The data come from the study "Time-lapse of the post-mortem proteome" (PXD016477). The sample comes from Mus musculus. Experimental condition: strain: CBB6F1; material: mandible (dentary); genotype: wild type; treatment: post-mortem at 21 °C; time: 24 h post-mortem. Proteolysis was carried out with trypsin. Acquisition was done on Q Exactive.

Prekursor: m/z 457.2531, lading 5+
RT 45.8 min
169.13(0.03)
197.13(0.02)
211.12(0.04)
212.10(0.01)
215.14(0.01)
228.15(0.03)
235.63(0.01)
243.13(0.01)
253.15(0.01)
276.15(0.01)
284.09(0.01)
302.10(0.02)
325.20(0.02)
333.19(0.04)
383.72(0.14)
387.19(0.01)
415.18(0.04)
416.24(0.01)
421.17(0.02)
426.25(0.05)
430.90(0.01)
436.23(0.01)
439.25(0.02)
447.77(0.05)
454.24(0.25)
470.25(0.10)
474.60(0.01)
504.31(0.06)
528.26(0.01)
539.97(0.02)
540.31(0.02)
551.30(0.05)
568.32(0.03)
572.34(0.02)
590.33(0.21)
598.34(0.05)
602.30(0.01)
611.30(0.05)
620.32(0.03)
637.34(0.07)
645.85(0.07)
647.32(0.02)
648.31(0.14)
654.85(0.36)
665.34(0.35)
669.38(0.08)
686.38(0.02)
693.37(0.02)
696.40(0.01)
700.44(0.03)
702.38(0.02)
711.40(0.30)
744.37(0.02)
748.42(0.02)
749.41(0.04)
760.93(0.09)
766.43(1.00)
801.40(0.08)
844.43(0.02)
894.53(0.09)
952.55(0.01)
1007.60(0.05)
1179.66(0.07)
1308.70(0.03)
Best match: ARPEPNPVIEGDLKPAKHGTR, almost certain, 99%
Modified residues: none; Chemical formula: C99H164N32O30; Calculated mass: 2281.2291 Da; Precursor mass error: +0.0 ppm; Explained intensity: 92%; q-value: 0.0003; Protein: NADH dehydrogenase [ubiquinone] 1 alpha subcomplex subunit 8 (Ndufa8, Q9DCJ5); Residues: 146-166; Residues the ladder does not order: A1-R2, G11-D12, G19-R21
Matched peaks: 169.13 = internal-PV-CO, 197.13 = internal-PV, 211.12 = b2-NH3, 212.10 = internal-PN, 215.14 = internal-IE-CO, 228.15 = b2, 235.63 = y4++, 243.13 = internal-IE, 276.15 = b5++, 284.09 = internal-EGD-H2O, 302.10 = internal-EGD, 325.20 = b3, 333.19 = y3, 383.72 = y7++, 415.18 = internal-IEGD, 426.25 = a4, 436.23 = b4-H2O, 439.25 = y8-NH3++, 447.77 = y8++, 454.24 = b4, 470.25 = y4, 474.60 = y13+++, 504.31 = y9++, 539.97 = y15+++, 540.31 = y15+++ 13C, 551.30 = b5, 590.33 = y11++, 598.34 = y5, 611.30 = internal-PVIEGD, 637.34 = a6, 645.85 = y12-H2O++, 647.32 = b6-H2O, 648.31 = b6-NH3, 654.85 = y12++, 665.34 = b6, 669.38 = y6, 702.38 = y13-H2O++, 711.40 = y13++, 744.37 = b7-H2O, 748.42 = y7-H2O, 749.41 = y7-NH3, 760.93 = y14++, 766.43 = y7, 844.43 = b8-NH3, 894.53 = y8, 1007.60 = y9, 1179.66 = y11, 1308.70 = y12